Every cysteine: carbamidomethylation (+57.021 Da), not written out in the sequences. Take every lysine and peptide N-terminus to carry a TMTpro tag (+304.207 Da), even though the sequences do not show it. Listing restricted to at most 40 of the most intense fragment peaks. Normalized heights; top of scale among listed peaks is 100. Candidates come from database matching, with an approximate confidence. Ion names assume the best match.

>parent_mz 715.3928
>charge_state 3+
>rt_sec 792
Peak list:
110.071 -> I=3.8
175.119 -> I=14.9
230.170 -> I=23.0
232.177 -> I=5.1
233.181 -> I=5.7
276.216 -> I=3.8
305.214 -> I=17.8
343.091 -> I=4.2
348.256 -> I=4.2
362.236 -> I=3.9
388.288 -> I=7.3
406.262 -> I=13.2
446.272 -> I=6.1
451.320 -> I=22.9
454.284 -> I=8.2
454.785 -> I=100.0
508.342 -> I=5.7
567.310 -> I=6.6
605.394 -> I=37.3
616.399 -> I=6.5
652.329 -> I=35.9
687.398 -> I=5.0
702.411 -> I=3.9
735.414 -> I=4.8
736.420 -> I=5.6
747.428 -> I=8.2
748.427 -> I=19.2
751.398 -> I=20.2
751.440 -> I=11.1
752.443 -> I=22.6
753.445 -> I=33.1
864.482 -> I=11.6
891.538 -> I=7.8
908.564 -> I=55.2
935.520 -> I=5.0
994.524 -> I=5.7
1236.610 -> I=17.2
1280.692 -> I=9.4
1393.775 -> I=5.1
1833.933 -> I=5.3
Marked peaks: 175.119 is y_1; 305.214 is intact tag; 406.262 is b_1; 446.272 is y_5-NH3^2; 454.785 is y_5^2; 652.329 is b_3; 751.398 is b_4; 864.482 is b_5; 891.538 is y_5-NH3; 908.564 is y_5; 935.520 is b_6; 1236.610 is b_9; 1280.692 is y_9; 1393.775 is y_10
Sequence: TMDVIAEGDPGFKR (prob. 99%)
PTMs: only the fixed ones | Chemical formula: C82[13C]14H156N20[15N]4O28S | Explained intensity: 54% | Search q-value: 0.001 | Taxon: Mus musculus | Neutral mass: 2143.157 Da | Order not fixed by the main ion series: M2-D3, E7-D9, P10-K13

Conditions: Sampled organism(s): Mus musculus. Conditions of this sample: material: hematopoietic progenitor cells; extract: total proteome; mixed genotypes: Csnk1a1 wild type, heterozygous floxed, haploinsufficient, E98V mutant; fraction: 28. Enzyme used for proteolysis: trypsin. The spectra come from Orbitrap Exploris 480, and fragmentation was by HCD.